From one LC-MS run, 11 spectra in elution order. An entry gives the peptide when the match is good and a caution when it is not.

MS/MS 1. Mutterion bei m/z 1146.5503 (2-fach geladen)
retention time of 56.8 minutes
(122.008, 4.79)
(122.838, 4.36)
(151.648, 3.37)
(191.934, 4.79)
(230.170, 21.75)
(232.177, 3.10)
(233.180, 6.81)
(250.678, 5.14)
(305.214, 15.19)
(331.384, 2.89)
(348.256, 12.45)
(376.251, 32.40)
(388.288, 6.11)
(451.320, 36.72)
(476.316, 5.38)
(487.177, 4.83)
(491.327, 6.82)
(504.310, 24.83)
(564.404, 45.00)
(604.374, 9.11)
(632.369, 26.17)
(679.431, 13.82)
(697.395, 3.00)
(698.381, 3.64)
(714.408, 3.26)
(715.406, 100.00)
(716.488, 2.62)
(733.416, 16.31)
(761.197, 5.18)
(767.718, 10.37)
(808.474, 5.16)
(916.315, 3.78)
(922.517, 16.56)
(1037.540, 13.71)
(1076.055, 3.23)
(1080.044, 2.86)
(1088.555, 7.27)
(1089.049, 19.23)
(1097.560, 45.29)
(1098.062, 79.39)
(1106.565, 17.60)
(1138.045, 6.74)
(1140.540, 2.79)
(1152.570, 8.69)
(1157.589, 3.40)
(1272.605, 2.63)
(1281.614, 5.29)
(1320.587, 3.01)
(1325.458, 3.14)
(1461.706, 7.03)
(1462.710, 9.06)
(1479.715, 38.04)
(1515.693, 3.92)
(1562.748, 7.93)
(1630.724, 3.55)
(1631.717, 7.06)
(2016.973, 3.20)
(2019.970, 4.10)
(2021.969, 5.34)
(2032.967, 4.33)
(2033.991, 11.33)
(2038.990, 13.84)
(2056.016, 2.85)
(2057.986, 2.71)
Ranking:
  [TMTpro]-AQQT[Phospho]PTEDDNEDLK[TMTpro] (prob. 85%)
  [TMTpro]-AQQTPT[Phospho]EDDNEDLK[TMTpro] (prob. 10%)
Modified residues: a TMTpro tag on the N-terminus, phosphorylation on T4 and a TMTpro tag on K14
Explained peaks, assuming the first:
305.214,tag ion
348.256,a1+
376.251,b1+
451.320,y1+
476.316,a2+
504.310,b2+
564.404,y2+
604.374,a3+
632.369,b3+
679.431,y3+
715.406,b4-H3PO4+
808.474,y4+
922.517,y5+
1037.540,y6+
1097.560,parent-H3PO4++
1098.062,parent-H3PO4++ isotope
1138.045,parent-NH3++
1152.570,y7+
1272.605,b9-H3PO4+
1281.614,y8+
1461.706,y10-H2O+
1462.710,y10-H2O+ isotope
1479.715,y10+
1515.693,b11-H3PO4+
1562.748,y11-H3PO4+
1630.724,b12-H3PO4+

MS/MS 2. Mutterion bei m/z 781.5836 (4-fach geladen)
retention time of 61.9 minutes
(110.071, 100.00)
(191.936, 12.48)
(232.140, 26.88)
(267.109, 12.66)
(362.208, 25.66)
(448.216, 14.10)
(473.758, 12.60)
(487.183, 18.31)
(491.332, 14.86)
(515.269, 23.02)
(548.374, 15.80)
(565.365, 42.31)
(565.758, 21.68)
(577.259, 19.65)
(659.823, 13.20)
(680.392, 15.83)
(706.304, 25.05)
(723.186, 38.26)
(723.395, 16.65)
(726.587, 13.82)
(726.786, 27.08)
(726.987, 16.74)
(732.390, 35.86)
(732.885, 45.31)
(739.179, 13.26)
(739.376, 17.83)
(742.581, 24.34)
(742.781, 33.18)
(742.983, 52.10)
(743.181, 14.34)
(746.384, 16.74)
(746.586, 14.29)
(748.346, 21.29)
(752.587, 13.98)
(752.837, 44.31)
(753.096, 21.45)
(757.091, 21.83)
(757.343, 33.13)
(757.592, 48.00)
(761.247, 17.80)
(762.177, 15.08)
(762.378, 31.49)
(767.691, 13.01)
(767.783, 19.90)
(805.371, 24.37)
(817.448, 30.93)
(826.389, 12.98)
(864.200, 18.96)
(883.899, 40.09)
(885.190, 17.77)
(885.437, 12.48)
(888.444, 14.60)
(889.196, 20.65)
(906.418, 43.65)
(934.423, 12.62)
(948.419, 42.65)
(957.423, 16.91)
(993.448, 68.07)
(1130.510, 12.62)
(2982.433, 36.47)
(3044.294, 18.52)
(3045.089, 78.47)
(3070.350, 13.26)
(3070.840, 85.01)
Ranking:
  [TMTpro]-FRDPGS[Phospho]ENEFADDEHSTVEESEGR (prob. 99%)
Modified residues: a TMTpro tag on the N-terminus and phosphorylation on S6
Explained peaks:
110.071,imm(H)
232.140,y2+
362.208,b3++
448.216,y4+
473.758,b6-H3PO4++
565.758,y10++
577.259,y5+
659.823,b9-H3PO4++
706.304,y6+
757.091,parent-H3PO4++++
757.343,parent-H3PO4++++ isotope
757.592,parent-H3PO4++++ 2nd isotope
805.371,y7+
826.389,b12-H3PO4++
883.899,b13-H3PO4++
906.418,y8+
948.419,b14-H3PO4++
993.448,y9+
1130.510,y10+

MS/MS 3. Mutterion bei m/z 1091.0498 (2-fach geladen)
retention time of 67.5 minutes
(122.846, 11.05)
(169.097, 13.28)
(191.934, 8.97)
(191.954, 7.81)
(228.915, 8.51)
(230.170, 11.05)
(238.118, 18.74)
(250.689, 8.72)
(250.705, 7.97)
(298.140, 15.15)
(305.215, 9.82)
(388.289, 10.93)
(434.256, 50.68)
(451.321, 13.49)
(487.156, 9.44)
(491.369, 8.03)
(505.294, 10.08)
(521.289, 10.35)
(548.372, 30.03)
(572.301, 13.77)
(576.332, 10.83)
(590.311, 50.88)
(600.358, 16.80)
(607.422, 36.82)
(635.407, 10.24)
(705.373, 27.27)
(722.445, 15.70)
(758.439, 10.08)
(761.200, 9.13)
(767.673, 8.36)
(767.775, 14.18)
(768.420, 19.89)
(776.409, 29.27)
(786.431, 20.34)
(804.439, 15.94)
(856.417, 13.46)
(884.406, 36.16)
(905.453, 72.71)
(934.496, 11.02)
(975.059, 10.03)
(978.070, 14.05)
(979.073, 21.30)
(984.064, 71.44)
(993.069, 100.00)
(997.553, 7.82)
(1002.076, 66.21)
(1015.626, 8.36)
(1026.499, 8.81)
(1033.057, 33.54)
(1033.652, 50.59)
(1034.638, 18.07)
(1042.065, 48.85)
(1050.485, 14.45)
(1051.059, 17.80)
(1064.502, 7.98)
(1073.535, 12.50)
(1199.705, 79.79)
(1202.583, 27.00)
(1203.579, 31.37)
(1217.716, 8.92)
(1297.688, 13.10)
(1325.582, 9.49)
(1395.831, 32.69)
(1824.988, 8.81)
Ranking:
  [TMTpro]-ESS[Phospho]PVPS[Phospho]PTLDRK[TMTpro] (prob. 75%)
  [TMTpro]-ESS[Phospho]PVPSPT[Phospho]LDRK[TMTpro] (prob. 25%)
Explained peaks, assuming the first:
305.215,tag ion
434.256,b1+
451.321,y1+
521.289,b2+
590.311,b3-H3PO4+
600.358,y8-H3PO4++
607.422,y2+
722.445,y3+
786.431,b5-H3PO4+
856.417,a5+
884.406,b5+
1015.626,y6-H2O+
1042.065,parent-H3PO4++
1050.485,b7-H3PO4+
1199.705,y8-H3PO4+
1297.688,y8+
1395.831,y10-H3PO4+

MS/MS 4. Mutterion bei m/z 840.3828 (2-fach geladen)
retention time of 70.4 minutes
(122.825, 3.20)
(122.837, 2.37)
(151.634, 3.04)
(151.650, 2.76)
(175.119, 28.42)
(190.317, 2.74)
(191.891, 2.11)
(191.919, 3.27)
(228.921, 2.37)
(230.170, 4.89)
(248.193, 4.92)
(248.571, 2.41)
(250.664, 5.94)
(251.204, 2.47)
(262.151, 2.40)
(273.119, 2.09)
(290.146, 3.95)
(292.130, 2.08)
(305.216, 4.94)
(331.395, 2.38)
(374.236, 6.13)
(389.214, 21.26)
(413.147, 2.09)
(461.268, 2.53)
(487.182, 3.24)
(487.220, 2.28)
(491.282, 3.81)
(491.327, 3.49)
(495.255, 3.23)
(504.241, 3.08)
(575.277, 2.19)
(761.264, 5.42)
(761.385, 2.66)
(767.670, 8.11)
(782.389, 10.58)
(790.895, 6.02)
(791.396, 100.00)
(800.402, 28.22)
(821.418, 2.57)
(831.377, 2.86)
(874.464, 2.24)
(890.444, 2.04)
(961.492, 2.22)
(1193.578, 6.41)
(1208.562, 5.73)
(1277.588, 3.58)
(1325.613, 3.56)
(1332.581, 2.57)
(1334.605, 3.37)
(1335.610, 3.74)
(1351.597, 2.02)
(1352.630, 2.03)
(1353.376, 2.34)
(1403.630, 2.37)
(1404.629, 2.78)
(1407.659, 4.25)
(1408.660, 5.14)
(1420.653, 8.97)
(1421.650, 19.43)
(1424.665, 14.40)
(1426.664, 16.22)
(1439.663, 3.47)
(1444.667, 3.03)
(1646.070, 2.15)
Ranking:
  [TMTpro]-S[Phospho]SC[Carbamidomethyl]SLSVADVDR (prob. 99%)
Modified residues: a TMTpro tag on the N-terminus, phosphorylation on S1 and carbamidomethylation on C3
Explained peaks:
175.119,y1+
273.119,y2-NH3+
290.146,y2+
305.216,tag ion
389.214,y3+
461.268,b2-H3PO4+
487.220,y4-NH3+
504.241,y4+
575.277,y5+
761.385,y7+
791.396,parent-H3PO4++
821.418,b5-H3PO4+
831.377,parent-H2O++
874.464,y8+
961.492,y9+
1193.578,b9-H3PO4+
1208.562,y11+
1407.659,b11-H3PO4+
1408.660,b11-H3PO4+ isotope

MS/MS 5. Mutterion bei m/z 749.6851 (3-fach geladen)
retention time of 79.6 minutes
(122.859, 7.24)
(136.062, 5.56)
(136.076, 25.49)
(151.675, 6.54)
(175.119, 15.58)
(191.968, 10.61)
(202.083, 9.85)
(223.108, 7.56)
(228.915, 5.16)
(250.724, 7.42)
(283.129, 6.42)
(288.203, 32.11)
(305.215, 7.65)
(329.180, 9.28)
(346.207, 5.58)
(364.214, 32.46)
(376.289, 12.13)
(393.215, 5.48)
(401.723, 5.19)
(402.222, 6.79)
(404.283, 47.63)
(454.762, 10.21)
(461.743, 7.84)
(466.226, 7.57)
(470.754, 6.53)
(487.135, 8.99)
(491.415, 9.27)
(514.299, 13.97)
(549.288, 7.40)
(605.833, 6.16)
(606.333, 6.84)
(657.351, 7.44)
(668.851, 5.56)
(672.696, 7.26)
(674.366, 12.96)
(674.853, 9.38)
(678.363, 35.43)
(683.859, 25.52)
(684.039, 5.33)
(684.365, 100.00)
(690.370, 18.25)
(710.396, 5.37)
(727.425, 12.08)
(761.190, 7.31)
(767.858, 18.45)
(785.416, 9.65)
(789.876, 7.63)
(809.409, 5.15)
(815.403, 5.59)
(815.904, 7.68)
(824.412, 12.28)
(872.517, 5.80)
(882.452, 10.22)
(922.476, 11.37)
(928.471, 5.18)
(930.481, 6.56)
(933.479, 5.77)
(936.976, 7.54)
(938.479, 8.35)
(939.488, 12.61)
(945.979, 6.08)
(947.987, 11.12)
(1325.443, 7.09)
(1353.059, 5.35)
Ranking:
  [TMTpro]-VPS[Phospho]DSS[Phospho]LGTPDGRPELR (prob. 50%)
  [TMTpro]-VPS[Phospho]DS[Phospho]SLGTPDGRPELR (prob. 45%)
Explained peaks, assuming the first:
175.119,y1+
288.203,y2+
305.215,tag ion
364.214,y6++
376.289,a1+
404.283,b1+
461.743,y8-NH3++
514.299,y4+
549.288,y10++
605.833,y11++
606.333,y11++ isotope
683.859,y13-H3PO4++
710.396,y6-NH3+
727.425,y6+
922.476,y8-NH3+

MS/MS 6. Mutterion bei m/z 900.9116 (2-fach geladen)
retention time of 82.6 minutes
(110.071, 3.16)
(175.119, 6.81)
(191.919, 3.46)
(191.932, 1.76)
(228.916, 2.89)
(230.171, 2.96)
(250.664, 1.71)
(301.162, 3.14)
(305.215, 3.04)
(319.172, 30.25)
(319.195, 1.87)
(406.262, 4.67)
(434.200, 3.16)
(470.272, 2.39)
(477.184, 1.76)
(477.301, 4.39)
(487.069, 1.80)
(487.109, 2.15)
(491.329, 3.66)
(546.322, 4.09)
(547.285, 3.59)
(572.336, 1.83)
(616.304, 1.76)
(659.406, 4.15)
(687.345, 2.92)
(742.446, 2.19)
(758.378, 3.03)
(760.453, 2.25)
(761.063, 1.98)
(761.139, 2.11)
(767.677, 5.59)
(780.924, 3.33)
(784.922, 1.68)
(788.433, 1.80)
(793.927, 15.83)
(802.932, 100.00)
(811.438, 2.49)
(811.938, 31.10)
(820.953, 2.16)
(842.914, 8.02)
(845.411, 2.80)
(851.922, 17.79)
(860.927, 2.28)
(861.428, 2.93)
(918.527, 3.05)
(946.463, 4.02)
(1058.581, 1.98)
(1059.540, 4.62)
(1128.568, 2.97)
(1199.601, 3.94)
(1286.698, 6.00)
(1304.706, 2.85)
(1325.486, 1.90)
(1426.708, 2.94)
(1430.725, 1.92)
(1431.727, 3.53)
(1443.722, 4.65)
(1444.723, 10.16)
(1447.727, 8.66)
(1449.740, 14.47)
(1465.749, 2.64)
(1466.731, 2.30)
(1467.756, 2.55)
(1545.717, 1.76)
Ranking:
  [TMTpro]-TAS[Phospho]LTSAAS[Phospho]IDGSR (prob. 99%)
Modified residues: a TMTpro tag on the N-terminus, phosphorylation on S3 and phosphorylation on S9
Explained peaks:
175.119,y1+
301.162,y3-H2O+
305.215,tag ion
319.172,y3+
406.262,b1+
434.200,y4+
477.301,b2+
546.322,b3-H3PO4+
547.285,y5+
616.304,a3+
659.406,b4-H3PO4+
687.345,y7-H3PO4+
758.378,y8-H3PO4+
760.453,b5-H3PO4+
845.411,y9-H3PO4+
851.922,parent-H3PO4++
918.527,b7-H3PO4+
946.463,y10-H3PO4+
1059.540,y11-H3PO4+

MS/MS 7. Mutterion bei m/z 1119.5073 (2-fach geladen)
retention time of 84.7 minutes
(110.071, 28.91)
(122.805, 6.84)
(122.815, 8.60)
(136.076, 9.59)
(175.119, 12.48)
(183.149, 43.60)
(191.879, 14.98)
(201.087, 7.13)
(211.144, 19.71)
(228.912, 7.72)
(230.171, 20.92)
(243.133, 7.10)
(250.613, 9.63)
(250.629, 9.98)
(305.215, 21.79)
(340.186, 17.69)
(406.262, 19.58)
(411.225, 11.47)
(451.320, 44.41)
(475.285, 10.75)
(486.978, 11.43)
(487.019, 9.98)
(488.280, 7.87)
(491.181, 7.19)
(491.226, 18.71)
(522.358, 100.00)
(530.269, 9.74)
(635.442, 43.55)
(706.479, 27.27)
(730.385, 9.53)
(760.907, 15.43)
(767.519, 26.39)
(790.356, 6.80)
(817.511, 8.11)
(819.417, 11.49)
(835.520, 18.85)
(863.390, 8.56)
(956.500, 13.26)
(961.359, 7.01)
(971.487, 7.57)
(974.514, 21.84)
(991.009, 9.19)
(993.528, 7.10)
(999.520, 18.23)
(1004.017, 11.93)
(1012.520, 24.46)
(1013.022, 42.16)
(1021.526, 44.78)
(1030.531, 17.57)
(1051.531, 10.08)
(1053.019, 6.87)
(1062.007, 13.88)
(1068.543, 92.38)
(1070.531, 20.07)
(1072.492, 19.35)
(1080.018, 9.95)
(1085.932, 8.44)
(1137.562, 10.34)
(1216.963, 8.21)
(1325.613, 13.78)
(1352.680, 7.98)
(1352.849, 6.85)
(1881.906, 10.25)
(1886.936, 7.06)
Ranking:
  [TMTpro]-TS[Phospho]ETSIS[Phospho]PPGSSIGSPNR (prob. 50%)
  [TMTpro]-TSET[Phospho]SIS[Phospho]PPGSSIGSPNR (prob. 20%)
  [TMTpro]-TSETS[Phospho]IS[Phospho]PPGSSIGSPNR (prob. 10%)
Explained peaks, assuming the first:
175.119,y1+
305.215,tag ion
406.262,b1+
475.285,b2-H3PO4+
530.269,y5+
730.385,y7+
971.487,y10+
1068.543,y11+
1072.492,b7-H3PO4+
1137.562,y12-H3PO4+

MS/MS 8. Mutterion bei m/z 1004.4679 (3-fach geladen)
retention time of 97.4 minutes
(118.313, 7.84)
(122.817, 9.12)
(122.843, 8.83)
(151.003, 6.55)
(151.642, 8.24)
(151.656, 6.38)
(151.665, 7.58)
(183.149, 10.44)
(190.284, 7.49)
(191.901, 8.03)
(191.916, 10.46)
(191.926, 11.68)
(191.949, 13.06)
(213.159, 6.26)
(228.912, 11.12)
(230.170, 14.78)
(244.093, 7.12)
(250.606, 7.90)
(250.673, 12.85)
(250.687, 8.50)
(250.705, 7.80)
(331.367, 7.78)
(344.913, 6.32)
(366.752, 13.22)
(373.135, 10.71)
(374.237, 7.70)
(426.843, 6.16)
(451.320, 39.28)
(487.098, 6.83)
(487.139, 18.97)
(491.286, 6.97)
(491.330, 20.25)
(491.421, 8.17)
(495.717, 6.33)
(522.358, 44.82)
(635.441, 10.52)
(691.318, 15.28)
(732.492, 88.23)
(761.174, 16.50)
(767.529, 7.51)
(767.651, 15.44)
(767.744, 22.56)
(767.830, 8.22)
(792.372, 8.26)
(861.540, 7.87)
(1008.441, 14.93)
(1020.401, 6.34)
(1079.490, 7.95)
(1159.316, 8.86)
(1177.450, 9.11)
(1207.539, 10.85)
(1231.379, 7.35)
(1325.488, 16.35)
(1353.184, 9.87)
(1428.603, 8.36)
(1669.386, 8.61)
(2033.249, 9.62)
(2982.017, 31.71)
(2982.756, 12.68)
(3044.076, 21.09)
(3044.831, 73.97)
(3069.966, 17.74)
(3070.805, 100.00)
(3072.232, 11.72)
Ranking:
  [TMTpro]-S[Phospho]SDDTTDAQMDEQDLNEPLAK[TMTpro] (prob. 65%)
  [TMTpro]-SS[Phospho]DDTTDAQMDEQDLNEPLAK[TMTpro] (prob. 30%)
Explained peaks, assuming the first:
366.752,y4++
373.135,internal DEQ
451.320,y1+
522.358,y2+
635.441,y3+
691.318,b4-H3PO4+
732.492,y4+
792.372,b5-H3PO4+
861.540,y5+
1008.441,b7-H3PO4+
1079.490,b8-H3PO4+
1177.450,b8+
1207.539,b9-H3PO4+

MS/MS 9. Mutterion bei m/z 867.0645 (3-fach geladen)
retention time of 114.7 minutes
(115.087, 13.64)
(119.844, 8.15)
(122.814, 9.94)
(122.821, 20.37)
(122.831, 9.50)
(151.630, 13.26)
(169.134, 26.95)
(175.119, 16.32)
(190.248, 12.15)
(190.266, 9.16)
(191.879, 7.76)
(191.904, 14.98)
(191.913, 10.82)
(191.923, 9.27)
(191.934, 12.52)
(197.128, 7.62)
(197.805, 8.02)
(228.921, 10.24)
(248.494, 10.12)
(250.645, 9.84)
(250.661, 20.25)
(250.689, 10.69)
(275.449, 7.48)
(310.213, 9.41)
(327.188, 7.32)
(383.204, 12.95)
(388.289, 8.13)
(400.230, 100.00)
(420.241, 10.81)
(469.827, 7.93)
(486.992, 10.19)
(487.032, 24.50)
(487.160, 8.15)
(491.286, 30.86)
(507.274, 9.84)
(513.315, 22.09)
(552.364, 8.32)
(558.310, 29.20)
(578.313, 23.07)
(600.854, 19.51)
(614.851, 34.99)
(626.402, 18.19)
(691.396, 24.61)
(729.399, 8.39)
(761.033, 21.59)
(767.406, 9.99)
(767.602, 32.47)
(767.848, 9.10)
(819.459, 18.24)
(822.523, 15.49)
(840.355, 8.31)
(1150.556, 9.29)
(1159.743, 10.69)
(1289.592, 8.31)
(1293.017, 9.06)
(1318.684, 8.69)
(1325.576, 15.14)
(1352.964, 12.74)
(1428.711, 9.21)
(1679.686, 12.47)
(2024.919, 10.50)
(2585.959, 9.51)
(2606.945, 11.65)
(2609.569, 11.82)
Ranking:
  [TMTpro]-DSALQDTDDS[Phospho]DDDPVLIPGAR (prob. 95%)
Modified residues: a TMTpro tag on the N-terminus and phosphorylation on S10
Explained peaks:
175.119,y1+
310.213,internal PVL
383.204,y4-NH3+
400.230,y4+
420.241,b1+
507.274,b2+
513.315,y5+
578.313,b3+
626.402,y6+
691.396,b4+
819.459,b5+
822.523,y8+
1150.556,b8+
1679.686,b13-H3PO4+

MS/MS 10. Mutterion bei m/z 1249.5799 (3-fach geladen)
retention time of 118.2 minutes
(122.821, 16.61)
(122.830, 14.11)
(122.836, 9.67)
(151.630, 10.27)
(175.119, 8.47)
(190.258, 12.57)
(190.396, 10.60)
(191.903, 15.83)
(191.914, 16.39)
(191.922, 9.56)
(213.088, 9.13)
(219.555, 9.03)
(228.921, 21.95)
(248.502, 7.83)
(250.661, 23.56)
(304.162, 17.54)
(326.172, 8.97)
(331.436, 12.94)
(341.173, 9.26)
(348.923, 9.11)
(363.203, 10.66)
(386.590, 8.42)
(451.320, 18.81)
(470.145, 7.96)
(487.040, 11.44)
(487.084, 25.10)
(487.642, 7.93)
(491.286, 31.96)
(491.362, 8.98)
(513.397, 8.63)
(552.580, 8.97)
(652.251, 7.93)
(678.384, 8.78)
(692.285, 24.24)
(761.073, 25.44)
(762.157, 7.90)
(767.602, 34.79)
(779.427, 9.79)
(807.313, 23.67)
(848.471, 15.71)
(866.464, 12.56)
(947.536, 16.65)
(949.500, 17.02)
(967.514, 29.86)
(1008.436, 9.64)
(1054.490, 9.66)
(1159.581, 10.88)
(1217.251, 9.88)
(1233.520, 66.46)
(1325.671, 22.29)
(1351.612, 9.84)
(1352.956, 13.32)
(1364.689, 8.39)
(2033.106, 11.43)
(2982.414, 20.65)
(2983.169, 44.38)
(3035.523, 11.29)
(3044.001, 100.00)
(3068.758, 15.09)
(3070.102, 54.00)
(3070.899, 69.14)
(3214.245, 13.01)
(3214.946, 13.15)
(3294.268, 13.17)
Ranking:
  [TMTpro]-MELTSTPSQESAGGDLQS[Phospho]PLTPESINGTDDER (prob. 15%)
  [TMTpro]-MELTSTPS[Phospho]QESAGGDLQSPLTPESINGTDDER (prob. 15%)
  [TMTpro]-MELTSTPSQESAGGDLQSPLT[Phospho]PESINGTDDER (prob. 10%)
  [TMTpro]-MELTSTPSQESAGGDLQSPLTPES[Phospho]INGTDDER (prob. 10%)
Explained peaks, assuming the first:
175.119,y1+
304.162,y2+
678.384,b3+
692.285,y6+
779.427,b4+
866.464,b5+
949.500,b6-H2O+
967.514,b6+

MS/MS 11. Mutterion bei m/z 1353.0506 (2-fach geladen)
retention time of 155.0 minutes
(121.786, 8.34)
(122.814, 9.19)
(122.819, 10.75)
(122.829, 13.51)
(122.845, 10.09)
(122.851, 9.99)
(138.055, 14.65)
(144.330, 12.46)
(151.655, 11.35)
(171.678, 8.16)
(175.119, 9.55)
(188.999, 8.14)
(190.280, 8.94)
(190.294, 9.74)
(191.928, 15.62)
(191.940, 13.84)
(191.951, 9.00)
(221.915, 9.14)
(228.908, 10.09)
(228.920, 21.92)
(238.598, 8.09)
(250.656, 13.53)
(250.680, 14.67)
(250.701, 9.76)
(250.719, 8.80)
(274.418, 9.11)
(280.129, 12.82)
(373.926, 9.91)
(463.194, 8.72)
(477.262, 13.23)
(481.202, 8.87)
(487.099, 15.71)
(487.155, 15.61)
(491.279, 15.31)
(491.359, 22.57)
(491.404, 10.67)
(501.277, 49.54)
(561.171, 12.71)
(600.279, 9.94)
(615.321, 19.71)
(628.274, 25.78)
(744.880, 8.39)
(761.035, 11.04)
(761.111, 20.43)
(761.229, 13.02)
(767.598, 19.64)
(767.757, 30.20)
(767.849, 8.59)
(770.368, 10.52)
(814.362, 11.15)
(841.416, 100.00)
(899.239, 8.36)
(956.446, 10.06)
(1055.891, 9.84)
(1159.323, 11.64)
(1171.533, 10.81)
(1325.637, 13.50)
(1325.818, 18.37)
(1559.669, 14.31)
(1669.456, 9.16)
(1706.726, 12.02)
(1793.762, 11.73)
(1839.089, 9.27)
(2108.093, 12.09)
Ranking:
  [Acetyl]-AS[Phospho]PGSGFWSFGSEDGSADPENPGTAR (prob. 85%)
Modified residues: acetylation on the N-terminus and phosphorylation on S2
Explained peaks:
175.119,y1+
280.129,b3-H3PO4+
481.202,b6-H3PO4+
501.277,y5+
561.171,b6-H2O+
615.321,y6+
628.274,b7-H3PO4+
841.416,y8+
956.446,y9+
1171.533,y12+
1559.669,y16+
1706.726,y17+
1793.762,y18+

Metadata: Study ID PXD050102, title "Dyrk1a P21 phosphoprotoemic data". This sample is of Mus musculus origin. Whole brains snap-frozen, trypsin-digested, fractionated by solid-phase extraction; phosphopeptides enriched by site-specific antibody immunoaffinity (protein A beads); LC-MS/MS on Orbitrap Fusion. Experimental condition: material: whole brain; time: postnatal day 21; extract: phosphopeptide immunoaffinity enrichment. Cleavage enzyme: trypsin. Acquisition: HCD on Orbitrap Fusion.